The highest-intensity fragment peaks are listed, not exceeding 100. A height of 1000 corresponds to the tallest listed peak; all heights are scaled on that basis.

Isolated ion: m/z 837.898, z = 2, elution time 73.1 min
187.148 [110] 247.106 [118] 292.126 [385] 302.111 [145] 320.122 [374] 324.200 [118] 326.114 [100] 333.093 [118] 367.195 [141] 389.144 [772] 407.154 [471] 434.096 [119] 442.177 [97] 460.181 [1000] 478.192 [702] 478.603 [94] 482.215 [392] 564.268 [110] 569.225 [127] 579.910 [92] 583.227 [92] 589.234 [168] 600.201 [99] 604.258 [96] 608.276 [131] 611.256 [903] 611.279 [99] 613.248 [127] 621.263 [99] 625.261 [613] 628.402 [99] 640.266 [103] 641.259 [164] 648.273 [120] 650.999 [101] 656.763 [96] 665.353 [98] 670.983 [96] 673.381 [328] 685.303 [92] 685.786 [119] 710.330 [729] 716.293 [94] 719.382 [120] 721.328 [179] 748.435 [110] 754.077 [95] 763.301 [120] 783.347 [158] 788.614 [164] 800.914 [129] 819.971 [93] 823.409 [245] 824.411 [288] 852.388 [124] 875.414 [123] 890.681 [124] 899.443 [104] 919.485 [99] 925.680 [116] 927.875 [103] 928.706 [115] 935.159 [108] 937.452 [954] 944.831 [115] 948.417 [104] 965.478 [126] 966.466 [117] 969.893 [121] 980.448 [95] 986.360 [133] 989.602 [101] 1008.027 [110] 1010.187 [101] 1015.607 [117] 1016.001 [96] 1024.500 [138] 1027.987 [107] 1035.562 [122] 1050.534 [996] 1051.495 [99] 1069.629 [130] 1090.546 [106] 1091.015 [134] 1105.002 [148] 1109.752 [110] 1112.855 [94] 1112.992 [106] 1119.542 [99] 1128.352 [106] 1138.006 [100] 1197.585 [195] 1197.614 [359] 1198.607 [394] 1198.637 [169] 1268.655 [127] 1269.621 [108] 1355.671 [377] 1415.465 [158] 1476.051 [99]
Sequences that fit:
1. [Carbamidomethyl]-DFSAFINLVEFC[Carbamidomethyl]R	more likely than not
Assignments: 292.126 -> a2 | 302.111 -> b2-H2O | 320.122 -> b2 | 389.144 -> b3-H2O | 407.154 -> b3 | 460.181 -> b4-H2O | 478.192 -> b4 | 482.215 -> y3 | 611.256 -> y4 | 625.261 -> b5 | 710.330 -> y5 | 823.409 -> y6 | 852.388 -> b7 | 937.452 -> y7 | 965.478 -> b8 | 1050.534 -> y8 | 1197.614 -> y9 | 1198.607 -> y9 isotope | 1268.655 -> y10 | 1355.671 -> y11

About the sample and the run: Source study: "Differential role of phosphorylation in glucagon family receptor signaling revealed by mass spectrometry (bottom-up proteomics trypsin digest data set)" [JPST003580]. In terms of species, the sample is from Homo sapiens. Recorded for this sample: strain: FreeStyle 293-F; material: cells; treatment: vehicle (DMSO); time: 10 min. Cleavage enzyme: trypsin.